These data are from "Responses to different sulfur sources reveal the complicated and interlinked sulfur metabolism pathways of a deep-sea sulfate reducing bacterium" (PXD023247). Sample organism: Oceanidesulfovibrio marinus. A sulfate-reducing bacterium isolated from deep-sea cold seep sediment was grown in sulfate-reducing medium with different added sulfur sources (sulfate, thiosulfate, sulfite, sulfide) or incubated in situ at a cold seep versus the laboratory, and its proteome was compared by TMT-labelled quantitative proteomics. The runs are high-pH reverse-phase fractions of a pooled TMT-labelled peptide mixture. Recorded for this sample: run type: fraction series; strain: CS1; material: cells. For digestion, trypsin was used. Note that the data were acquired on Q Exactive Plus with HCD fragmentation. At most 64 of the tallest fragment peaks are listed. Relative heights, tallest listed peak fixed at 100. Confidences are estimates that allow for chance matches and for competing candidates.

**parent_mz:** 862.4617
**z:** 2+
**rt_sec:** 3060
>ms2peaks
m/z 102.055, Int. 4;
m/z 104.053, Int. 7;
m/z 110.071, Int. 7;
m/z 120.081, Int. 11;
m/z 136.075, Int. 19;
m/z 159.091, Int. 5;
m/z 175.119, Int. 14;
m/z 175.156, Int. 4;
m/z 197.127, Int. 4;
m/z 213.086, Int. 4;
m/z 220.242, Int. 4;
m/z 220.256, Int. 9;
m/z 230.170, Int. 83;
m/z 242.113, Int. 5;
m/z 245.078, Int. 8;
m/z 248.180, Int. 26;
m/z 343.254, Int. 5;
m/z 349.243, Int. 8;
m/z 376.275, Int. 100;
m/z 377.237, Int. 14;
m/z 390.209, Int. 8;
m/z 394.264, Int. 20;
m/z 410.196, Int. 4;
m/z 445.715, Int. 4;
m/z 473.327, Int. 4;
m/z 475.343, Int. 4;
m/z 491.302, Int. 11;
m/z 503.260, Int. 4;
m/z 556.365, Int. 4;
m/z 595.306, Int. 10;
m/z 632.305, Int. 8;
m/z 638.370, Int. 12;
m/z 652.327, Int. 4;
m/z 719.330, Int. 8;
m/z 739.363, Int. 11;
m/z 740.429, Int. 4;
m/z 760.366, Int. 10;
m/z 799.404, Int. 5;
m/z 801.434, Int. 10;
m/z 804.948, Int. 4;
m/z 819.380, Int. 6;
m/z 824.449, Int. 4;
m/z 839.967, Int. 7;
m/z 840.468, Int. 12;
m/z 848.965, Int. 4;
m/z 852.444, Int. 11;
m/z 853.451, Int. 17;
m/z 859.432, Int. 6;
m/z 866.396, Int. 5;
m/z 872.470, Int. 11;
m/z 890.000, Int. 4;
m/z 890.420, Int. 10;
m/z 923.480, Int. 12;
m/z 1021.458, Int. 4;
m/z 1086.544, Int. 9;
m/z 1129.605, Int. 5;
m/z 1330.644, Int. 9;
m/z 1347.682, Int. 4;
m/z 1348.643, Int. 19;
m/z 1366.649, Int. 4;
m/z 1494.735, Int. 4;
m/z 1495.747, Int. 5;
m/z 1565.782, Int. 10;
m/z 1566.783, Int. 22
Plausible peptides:
1. [TMT6plex]-FW[Dioxidation]GSIAYFDK[TMT6plex] 90%
Mods: a TMT 6/10/11-plex tag on the N-terminus, dioxidation on W2 and a TMT 6/10/11-plex tag on K10 | Molecular formula: C78[13C]8H120N14[15N]2O21 | Mass error: +3.8 ppm | Intensity explained: 57% | Cleavages seen: 9 of 9 | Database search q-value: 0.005 | From protein: Beta-phosphoglucomutase (DQK91_13155, A0A6P1ZF19) | Species: Oceanidesulfovibrio marinus | Observed mass: 1722.909 Da | Residues the ladder does not order: none
Peak identities:
| m/z | ion |
|---|---|
| 120.081 | imm. F |
| 136.075 | imm. Y |
| 159.091 | imm. W |
| 230.170 | cleaved tag |
| 349.243 | a1 |
| 376.275 | y1 |
| 377.237 | b1 |
| 491.302 | y2 |
| 595.306 | b2 |
| 638.370 | y3 |
| 652.327 | b3 |
| 739.363 | b4 |
| 801.434 | y4 |
| 824.449 | a5 |
| 852.444 | b5 |
| 853.451 | prec-H2O++ |
| 872.470 | y5 |
| 923.480 | b6 |
| 1086.544 | b7 |
| 1129.605 | y8 |
| 1347.682 | y9 |
| 1348.643 | b9 |